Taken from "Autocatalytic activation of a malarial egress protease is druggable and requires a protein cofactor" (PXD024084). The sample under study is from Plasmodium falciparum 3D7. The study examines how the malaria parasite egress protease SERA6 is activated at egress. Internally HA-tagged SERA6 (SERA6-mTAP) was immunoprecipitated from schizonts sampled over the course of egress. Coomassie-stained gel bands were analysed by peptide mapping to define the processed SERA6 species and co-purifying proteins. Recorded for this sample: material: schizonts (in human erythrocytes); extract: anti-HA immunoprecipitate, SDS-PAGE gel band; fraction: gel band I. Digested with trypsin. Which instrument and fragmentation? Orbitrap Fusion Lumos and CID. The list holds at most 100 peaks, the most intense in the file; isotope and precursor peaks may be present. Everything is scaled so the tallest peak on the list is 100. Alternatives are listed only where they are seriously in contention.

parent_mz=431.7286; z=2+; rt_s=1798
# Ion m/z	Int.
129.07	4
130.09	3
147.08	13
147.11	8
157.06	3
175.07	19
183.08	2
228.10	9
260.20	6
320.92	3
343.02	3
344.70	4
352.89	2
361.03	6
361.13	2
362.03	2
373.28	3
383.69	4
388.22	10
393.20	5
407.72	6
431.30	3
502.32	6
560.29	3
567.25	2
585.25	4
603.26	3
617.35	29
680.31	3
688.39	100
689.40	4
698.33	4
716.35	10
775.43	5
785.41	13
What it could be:
1. SSADELIK [0.99]
Modified residues: none; Molecular formula: C36H63N9O15; Precursor error: -2.0 ppm; Backbone bonds with an ion: 7 of 7; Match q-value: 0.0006; Protein's organism: Plasmodium falciparum; Termini: one end was not made by the enzyme
Ions assigned: y1 (147.11); y2 (260.20); y3 (373.28); y4 (502.32); y5 (617.35); y6 (688.39); y6++ (344.70); y7 (775.43); y7++ (388.22); b2 (175.07); b4 (361.13); b6 (603.26); b7 (716.35); y1-NH3 (130.09); b2-H2O (157.06); b3-H2O (228.10); b6-H2O (585.25); b7-H2O (698.33); a2 (147.08)